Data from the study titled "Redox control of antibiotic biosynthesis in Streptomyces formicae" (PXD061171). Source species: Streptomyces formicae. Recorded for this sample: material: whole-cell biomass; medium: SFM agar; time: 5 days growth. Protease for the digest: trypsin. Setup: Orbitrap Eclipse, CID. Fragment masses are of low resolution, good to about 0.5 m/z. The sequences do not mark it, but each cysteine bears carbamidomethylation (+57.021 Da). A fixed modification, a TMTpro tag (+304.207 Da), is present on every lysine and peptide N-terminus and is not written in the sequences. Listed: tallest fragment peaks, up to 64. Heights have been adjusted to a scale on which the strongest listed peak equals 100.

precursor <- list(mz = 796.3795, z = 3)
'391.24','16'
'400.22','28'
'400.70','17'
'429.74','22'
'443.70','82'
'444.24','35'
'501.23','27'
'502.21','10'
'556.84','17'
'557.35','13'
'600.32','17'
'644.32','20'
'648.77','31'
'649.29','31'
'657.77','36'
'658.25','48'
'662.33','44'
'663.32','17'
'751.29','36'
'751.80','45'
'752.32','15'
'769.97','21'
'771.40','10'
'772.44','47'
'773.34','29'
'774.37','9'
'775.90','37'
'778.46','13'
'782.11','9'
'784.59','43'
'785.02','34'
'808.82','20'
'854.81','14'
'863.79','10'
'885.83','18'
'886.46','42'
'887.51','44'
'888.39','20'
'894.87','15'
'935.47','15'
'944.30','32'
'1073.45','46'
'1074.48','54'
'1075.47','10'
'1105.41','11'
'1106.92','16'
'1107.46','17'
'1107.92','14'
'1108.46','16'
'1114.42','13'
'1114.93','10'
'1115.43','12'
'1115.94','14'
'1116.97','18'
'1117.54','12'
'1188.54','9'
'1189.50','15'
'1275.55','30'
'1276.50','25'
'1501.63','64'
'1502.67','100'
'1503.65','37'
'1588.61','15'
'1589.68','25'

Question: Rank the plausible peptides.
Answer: AQGTHSPESDWDTAVYYR (0.99)

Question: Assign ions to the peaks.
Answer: 501.23 is y3; 600.32 is y4; 772.44 is y6; 887.51 is y7; 1073.45 is y8; 1188.54 is y9; 1275.55 is y10; 1501.63 is y12; 751.80 is y12^2; 1588.61 is y13; 863.79 is y14^2; 662.33 is b4; 400.22 is b5^2; 886.46 is b6; 443.70 is b6^2; 556.84 is b8^2; 658.25 is b10^2; 808.82 is b12^2; 894.87 is b14^2; 944.30 is b15^2; 1107.46 is b17^2; 644.32 is b4-H2O; 648.77 is b10-H2O^2; 771.40 is a5; 502.21 is y3 isotope; 663.32 is b4 isotope; 773.34 is y6 isotope; 888.39 is y7 isotope; 1276.50 is y10 isotope

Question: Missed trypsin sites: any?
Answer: None were missed.

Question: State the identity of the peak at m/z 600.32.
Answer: m/z 600.32 is labelled y4, which refers to the last 4 residues (VYYR), charge 1+.

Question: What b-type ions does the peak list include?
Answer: b4, b5, b6, b8, b10, b12, b14, b15 and b17.

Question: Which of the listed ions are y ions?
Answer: y3, y4, y6, y7, y8, y9, y10, y12, y13 and y14.